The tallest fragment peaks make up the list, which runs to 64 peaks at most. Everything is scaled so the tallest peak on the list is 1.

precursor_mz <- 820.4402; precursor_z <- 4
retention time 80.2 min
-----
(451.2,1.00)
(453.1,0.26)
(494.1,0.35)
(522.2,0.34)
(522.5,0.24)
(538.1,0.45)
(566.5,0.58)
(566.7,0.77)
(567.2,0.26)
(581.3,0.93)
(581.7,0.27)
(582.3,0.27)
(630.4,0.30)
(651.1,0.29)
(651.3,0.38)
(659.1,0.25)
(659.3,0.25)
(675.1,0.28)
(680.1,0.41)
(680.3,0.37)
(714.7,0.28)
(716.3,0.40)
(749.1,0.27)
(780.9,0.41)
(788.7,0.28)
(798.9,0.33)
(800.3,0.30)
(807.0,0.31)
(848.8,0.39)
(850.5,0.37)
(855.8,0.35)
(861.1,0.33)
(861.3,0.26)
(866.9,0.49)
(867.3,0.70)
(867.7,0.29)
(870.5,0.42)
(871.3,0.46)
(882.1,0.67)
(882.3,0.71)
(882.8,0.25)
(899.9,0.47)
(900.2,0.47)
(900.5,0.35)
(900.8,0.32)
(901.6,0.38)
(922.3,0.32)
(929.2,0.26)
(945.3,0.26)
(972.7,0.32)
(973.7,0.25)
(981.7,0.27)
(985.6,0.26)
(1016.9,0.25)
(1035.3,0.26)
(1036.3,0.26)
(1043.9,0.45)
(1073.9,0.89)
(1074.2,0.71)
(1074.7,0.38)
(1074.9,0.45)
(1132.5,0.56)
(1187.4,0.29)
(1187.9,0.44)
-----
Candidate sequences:
- (tmtpro)-AAIDWFDGK(tmtpro)EFSGNPIK(glut)VSFATR (confidence 0.90)
Mods: a TMTpro tag on the N-terminus, a TMTpro tag on K9 and glutarylation on K17
Mass error: +1.5 ppm
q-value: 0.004
Explained peaks:
| m/z | ion |
|---|---|
| 494.1 | y4 |
| 581.3 | y5 +S |
| 680.1 | y6 +V |
| 922.3 | y7 +K(glut) |
| 1035.3 | y8 +I |
| 1132.5 | y9 +P |
| 675.1 | b4 |
| 861.3 | b5 +W |
| 1016.9 | b13^2 |
| 1073.9 | b14^2 +N |
| 867.3 | b17^3 +PIK(glut) |
| 929.2 | b19^3 +VS |
| 807.0 | b9^2 or y18^3 |

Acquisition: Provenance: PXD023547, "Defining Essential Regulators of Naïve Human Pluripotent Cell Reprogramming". The sample is from Homo sapiens. Experimental condition: material: pluripotent stem cell chromatin; extract: anti-PCGF3+5 chromatin immunoprecipitation (RIME). The peptides result from digestion with trypsin. Fragment spectra were generated by CID and measured on Orbitrap Fusion Lumos. Expect fragment mass errors of up to 0.5 m/z.